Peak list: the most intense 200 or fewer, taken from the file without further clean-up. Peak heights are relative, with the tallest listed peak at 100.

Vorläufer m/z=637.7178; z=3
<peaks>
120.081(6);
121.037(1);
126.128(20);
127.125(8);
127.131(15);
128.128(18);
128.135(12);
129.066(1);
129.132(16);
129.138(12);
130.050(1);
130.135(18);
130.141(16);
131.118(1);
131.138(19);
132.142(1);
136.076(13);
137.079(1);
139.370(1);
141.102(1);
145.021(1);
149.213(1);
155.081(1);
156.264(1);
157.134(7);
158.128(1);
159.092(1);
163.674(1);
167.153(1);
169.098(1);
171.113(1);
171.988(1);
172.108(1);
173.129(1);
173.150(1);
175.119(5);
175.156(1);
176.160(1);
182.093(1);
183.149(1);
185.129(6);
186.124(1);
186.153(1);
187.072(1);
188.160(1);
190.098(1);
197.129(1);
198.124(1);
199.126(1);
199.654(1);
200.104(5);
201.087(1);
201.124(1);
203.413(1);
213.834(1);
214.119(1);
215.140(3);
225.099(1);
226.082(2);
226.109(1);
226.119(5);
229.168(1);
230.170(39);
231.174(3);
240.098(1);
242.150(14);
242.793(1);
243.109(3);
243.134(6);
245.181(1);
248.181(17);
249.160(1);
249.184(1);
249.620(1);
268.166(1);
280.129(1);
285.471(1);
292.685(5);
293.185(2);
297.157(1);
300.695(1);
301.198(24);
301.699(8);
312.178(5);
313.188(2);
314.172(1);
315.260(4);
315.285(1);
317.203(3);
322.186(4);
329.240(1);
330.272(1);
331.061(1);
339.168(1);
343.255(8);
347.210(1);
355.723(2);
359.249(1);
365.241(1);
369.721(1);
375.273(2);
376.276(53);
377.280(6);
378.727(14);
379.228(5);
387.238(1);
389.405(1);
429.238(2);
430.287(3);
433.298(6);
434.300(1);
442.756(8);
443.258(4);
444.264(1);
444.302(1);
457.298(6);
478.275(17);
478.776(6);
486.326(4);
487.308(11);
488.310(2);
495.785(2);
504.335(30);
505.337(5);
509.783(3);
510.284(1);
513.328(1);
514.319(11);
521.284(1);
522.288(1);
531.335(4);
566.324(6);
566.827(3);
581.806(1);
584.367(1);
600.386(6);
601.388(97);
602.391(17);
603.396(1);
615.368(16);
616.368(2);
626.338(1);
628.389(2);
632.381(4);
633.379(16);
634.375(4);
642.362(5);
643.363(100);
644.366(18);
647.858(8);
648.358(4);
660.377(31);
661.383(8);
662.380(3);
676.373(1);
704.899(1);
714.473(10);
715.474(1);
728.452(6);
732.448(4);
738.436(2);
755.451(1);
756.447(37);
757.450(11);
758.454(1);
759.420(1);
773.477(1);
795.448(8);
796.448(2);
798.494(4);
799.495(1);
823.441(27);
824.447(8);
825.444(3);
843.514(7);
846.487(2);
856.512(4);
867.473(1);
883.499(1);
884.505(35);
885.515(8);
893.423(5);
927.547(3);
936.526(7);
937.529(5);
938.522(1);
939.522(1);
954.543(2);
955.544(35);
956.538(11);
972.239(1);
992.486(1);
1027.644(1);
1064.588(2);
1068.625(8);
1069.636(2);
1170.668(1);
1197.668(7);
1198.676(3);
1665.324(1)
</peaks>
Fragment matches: y1+ 376.276; y2+ 504.335; y3+ 601.388; y3++ 301.198; y4+ 714.473; y5+ 843.514; y7+ 1027.644; b1+ 343.255; b2+ 457.298; b3+ 514.319; b4+ 643.363; b5+ 756.447; b6+ 884.505; b7+ 955.544; b8+ 1068.625; b9+ 1197.668; y1-NH3+ 359.249; y2-NH3+ 487.308; y3-NH3+ 584.367; y3-NH3++ 292.685; b4-NH3+ 626.338; b5-H2O+ 738.436; b6-NH3+ 867.473; a1+ 315.260; a3+ 486.326; a4+ 615.368; a5+ 728.452; a6+ 856.512; a7+ 927.547; int. AL-CO 157.134; int. QA-CO 172.108; int. AL 185.129; int. GE 187.072; int. PQ-CO 198.124; int. QA 200.104; int. EI-CO 215.140; int. PQ 226.119; int. IQ 242.150; int. EI 243.134; int. IQA 313.188; int. ALE 314.172; tag ion 230.170; reporter ion 126.128; reporter ion 127.125; reporter ion 127.131; reporter ion 128.128; reporter ion 128.135; reporter ion 129.132; reporter ion 129.138; reporter ion 130.135; reporter ion 130.141; reporter ion 131.138; reporter ion iso1 132.142; tag ion iso1 231.174; y3-NH3++ iso1 293.185; y3++ iso1 301.699; y1+ iso1 377.280; y2-NH3+ iso1 488.310; y2+ iso1 505.337; y3+ iso1 602.391; y3+ iso2 603.396; a4+ iso1 616.368; b4+ iso1 644.366; y4+ iso1 715.474; b5+ iso1 757.450; b5+ iso2 758.454; b6+ iso1 885.515; b8+ iso1 1069.636; b9+ iso1 1198.676
First choice: (tmt)-LNGEIQALELPQK(tmt) (confident)
Chemical formula: C80[13C]8H149N19[15N]2O25 | Monoisotopic mass: 1910.1243 Da | Explained intensity: 69% | Cleavages seen: 12 of 12 | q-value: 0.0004 | Organism: Homo sapiens | Measured neutral mass: 1910.132 Da | Stretches of unproven order: none
Probable co-eluting peptide: (tmt)-SLTEYLQNVEQK(tmt) (3+), giving b2+ 430.287; b3+ 531.335; y3+ 633.379; b4+ 660.377; y4+ 732.448; b5+ 823.441; y5+ 846.487; b6+ 936.526; b7+ 1064.588

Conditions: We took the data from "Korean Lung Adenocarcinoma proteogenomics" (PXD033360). The sample derives from Homo sapiens. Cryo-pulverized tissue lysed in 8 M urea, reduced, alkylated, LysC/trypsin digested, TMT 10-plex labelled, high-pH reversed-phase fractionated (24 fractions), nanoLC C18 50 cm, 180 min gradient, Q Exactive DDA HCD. Sample details: material: lung tissue; clinical group: never-smoker lung adenocarcinoma without EGFR or ALK alteration; extract: tryptic peptides, high-pH reversed-phase fraction, global proteome; fraction: 2. Peptides were generated by digestion with trypsin. Spectra were recorded on Q Exactive using HCD fragmentation.